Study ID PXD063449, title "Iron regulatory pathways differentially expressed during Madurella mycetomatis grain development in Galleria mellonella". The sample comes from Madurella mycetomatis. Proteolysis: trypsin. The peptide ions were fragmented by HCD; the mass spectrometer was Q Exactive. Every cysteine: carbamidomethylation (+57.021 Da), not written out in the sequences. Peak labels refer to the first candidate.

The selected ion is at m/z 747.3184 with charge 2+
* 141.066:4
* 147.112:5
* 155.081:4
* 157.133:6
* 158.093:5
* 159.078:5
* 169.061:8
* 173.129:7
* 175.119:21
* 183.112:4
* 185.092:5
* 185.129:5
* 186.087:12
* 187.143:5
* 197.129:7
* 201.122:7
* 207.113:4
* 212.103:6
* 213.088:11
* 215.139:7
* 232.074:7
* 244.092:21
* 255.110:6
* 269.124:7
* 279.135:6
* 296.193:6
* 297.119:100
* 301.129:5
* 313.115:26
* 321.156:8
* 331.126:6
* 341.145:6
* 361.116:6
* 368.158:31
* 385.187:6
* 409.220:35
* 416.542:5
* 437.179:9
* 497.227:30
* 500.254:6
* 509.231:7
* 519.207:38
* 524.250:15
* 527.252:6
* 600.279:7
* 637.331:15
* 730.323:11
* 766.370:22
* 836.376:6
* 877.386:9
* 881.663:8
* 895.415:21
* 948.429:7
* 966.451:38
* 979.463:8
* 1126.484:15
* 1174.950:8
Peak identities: 141.066 (a2) | 158.093 (y1-NH3) | 169.061 (b2) | 175.119 (y1) | 186.087 (GQ internal) | 232.074 (AC internal) | 269.124 (a3) | 297.119 (b3) | 321.156 (y2-NH3) | 361.116 (CAE internal) | 368.158 (b4) | 409.220 (y3) | 524.250 (y4) | 637.331 (y5) | 766.370 (y6) | 895.415 (y7) | 966.451 (y8) | 1126.484 (y9)
Candidates:
1) (-17.03)-QGQACAEEIDAYR 0.99
PTMs: cyclisation to pyroglutamate on the N-terminus; Elemental formula: C61H92N18O24S; Mass error: -2.0 ppm; Share of listed intensity explained: 52%; From protein: Ras-related C3 botulinum toxin substrate 1 (MMYC01_202059, A0A175WB80); Protein positions: 147-159; Precursor neutral mass: 1492.622 Da